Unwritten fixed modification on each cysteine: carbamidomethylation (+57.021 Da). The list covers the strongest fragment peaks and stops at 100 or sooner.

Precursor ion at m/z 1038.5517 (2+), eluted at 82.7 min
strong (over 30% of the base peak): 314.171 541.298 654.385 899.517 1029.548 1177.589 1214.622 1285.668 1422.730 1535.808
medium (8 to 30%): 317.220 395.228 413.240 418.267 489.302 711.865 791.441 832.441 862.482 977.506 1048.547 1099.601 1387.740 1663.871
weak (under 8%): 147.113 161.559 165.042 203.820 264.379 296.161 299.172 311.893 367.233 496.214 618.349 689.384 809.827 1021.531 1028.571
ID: ELAVQIHADAEPLAEATGLK
Estimated confidence: 0.99
Modified residues: none; Formula: C91H150N24O31; Calculated monoisotopic mass: 2075.0899 Da; Precursor mass error: -0.5 ppm; Bond coverage: 15 of 19; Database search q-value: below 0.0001; Protein's organism: Escherichia coli; Observed mass: 2075.089 Da; Residues the ladder does not order: E1-A3, P12-L13, G18-L19
Explained peaks: y1 (147.113) | y3 (317.220) | y4 (418.267) | y5 (489.302) | y6 (618.349) | y7 (689.384) | y9 (899.517) | y10 (1028.571) | y11 (1099.601) | y12 (1214.622) | y13 (1285.668) | y14 (1422.730) | y14++ (711.865) | y15 (1535.808) | y16 (1663.871) | y16++ (832.441) | b3 (314.171) | b4 (413.240) | b5 (541.298) | b6 (654.385) | b7 (791.441) | b8 (862.482) | b9 (977.506) | b10 (1048.547) | b11 (1177.589) | b13 (1387.740) | b3-H2O (296.161) | b4-H2O (395.228) | prec-H2O++ (1029.548) | int(AVQ) (299.172)

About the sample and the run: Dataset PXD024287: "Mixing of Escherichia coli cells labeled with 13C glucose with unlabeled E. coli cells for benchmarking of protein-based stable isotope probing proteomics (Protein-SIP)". The biological material was derived from Escherichia coli. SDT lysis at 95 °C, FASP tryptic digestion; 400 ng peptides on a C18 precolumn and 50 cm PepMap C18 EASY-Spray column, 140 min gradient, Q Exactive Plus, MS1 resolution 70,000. Recorded for this sample: strain: K-12; material: cell pellet; medium: M9 minimal medium with glucose. The enzyme used for digestion was trypsin. Mass spectrometer: Q Exactive Plus. Fragmentation method: HCD.